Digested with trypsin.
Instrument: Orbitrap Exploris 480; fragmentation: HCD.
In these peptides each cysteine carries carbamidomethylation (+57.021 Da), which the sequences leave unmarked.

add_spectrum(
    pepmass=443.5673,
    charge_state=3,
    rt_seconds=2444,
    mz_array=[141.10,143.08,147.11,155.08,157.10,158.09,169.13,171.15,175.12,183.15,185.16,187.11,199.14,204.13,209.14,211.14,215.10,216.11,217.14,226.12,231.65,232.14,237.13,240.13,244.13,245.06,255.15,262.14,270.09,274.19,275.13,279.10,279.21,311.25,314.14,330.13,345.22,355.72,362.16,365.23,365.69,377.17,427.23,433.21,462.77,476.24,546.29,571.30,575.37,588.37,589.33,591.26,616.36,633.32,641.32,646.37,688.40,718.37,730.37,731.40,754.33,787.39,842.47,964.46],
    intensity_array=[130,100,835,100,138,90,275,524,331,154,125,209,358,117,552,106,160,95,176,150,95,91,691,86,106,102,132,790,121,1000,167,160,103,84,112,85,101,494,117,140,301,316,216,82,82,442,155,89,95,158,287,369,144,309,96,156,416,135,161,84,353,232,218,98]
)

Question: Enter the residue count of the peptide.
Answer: Number of residues: 11.

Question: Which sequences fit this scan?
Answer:
  HVKPLYDVDDK (99%)

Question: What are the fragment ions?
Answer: 147.11 is y1; 209.14 is a2; 231.65 is b4 2+; 237.13 is b2; 244.13 is y2-H2O; 262.14 is y2; 330.13 is DVD internal; 365.23 is b3; 377.17 is y3; 427.23 is b7 2+; 476.24 is y4; 575.37 is b5; 591.26 is y5; 754.33 is y6; 964.46 is y8

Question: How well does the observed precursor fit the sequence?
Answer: The m/z calculates to 443.5663, so the error is +2.1 ppm.

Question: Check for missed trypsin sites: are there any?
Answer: The peptide contains none.

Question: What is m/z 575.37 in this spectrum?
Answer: The m/z 575.37 peak is b5, meaning the first 5 residues (HVKPL), charge 1+.

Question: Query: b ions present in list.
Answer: b2, b3, b4, b5 and b7.